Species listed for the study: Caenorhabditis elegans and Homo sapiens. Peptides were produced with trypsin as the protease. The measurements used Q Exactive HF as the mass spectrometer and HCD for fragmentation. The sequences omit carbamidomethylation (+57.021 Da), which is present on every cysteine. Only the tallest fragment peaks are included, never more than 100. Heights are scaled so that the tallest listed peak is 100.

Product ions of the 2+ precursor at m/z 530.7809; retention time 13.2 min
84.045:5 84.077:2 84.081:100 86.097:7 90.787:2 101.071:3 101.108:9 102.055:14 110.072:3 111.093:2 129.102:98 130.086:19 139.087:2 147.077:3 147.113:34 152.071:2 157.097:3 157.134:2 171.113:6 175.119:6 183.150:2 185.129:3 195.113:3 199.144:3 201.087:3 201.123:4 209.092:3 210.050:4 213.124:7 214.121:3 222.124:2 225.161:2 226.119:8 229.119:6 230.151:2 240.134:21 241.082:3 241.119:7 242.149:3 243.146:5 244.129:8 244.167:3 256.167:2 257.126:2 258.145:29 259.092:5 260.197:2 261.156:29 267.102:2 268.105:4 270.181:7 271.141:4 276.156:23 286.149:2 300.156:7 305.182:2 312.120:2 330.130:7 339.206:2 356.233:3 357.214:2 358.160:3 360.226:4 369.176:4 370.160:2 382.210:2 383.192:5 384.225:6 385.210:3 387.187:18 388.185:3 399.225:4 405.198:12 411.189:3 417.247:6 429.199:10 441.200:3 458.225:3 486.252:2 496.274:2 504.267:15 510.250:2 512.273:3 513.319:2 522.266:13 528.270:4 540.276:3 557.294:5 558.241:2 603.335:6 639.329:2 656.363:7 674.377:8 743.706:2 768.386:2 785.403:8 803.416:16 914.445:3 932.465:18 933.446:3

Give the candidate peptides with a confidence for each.
KEEAVVEEK (almost certain, 99%)

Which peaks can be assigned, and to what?
147.11,y1+
276.16,y2+
405.20,y3+
504.27,y4+
603.34,y5+
674.38,y6+
803.42,y7+
932.47,y8+
258.15,b2+
387.19,b3+
458.23,b4+
557.29,b5+
656.36,b6+
785.40,b7+
914.45,b8+
129.10,y1-H2O+
130.09,y1-NH3+
486.25,y4-H2O+
240.13,b2-H2O+
241.12,b2-NH3+
369.18,b3-H2O+
370.16,b3-NH3+
441.20,b4-NH3+
639.33,b6-NH3+
101.11,a1+
230.15,a2+
522.27,precursor-NH3++
270.18,internal AVV
300.16,internal EAV
312.12,internal EEA-H2O
330.13,internal EEA
358.16,internal VEE
399.23,internal EAVV
429.20,internal EEAV
84.05,imm. E-H2O
84.08,imm. K-NH3
102.06,imm. E

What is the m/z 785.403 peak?
What appears at m/z 785.403 is b7+, namely the first 7 residues (KEEAVVE), charge 1+.